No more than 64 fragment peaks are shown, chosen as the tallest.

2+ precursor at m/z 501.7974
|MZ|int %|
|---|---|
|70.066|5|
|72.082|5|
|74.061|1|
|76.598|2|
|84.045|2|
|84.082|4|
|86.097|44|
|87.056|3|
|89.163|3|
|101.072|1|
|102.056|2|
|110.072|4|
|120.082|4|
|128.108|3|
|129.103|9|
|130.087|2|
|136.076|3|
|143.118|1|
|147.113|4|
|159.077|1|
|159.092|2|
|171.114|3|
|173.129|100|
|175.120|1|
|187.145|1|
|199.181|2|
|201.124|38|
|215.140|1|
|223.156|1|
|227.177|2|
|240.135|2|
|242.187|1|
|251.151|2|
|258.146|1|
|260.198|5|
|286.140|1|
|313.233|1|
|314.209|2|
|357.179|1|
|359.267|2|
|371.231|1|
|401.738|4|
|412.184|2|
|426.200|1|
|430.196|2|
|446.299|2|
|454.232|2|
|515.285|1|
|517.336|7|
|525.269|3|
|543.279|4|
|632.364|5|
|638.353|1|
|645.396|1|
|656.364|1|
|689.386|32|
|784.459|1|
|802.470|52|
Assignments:
ion	m/z
y1	147.11
y2	260.20
y3	359.27
y4	446.30
y5	517.34
y6	632.36
y7	689.39
y8	802.47
y8²⁺	401.74
b2	201.12
b3	314.21
b4	371.23
y1-H2O	129.10
y1-NH3	130.09
y2-H2O	242.19
y8-H2O	784.46
a2	173.13
internal LG-CO	143.12
internal AS	159.08
internal LG	171.11
internal IL-CO	199.18
internal IL	227.18
internal ASV-H2O	240.14
internal ASV	258.15
internal LGD	286.14
internal LGDA	357.18
immonium V	72.08
immonium K-NH3	84.08
immonium L/I	86.10
Leading candidate: SILGDASVLK
P(correct): 99%
PTMs: none; Formula: C44H79N11O15; Error: +4.5 ppm; Share of listed intensity explained: 85%; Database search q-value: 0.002; Precursor neutral mass: 1001.580 Da

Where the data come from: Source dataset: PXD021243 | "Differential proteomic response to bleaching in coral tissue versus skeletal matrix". Experimental condition: organism: Montipora capitata; material: skeletal matrix; treatment: non-bleached. Peptides were generated by digestion with trypsin. Precursors were fragmented using HCD; instrument: Q Exactive.